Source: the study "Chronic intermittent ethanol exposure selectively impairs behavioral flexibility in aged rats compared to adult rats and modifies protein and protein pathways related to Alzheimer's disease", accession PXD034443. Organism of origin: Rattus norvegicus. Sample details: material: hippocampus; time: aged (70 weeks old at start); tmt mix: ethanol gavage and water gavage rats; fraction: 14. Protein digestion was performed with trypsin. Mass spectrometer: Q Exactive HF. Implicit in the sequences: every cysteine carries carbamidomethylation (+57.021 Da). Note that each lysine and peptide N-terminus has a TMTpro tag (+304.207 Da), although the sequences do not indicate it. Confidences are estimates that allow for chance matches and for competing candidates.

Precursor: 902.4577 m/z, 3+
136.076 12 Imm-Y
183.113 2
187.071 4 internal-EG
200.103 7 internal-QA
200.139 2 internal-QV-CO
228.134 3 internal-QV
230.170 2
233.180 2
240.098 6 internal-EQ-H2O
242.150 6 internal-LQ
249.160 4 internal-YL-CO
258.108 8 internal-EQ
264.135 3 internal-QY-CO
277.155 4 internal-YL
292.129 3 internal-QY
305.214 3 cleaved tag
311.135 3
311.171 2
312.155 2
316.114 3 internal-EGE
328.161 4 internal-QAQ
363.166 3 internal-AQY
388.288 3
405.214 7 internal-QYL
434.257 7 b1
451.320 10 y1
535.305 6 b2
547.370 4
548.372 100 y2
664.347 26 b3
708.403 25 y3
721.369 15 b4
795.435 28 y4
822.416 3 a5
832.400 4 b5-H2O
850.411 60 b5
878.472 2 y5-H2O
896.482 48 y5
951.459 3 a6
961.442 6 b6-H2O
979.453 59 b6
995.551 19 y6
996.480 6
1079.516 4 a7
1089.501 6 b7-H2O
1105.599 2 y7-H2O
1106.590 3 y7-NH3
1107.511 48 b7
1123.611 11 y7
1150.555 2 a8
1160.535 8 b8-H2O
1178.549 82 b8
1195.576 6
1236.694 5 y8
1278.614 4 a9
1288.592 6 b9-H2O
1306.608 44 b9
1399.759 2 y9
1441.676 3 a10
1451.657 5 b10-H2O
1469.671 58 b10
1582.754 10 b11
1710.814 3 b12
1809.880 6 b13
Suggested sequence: ETEGEEQAQYLQVTSCPK
Match confidence: very high
Modifications: only the fixed ones; Molecular formula: C103[13C]14H187N25[15N]4O41S; Calculated monoisotopic mass: 2704.3511 Da; Matched intensity: 96%; Cleavages seen: 17 of 17; Species: Rattus norvegicus; Observed mass: 2704.351 Da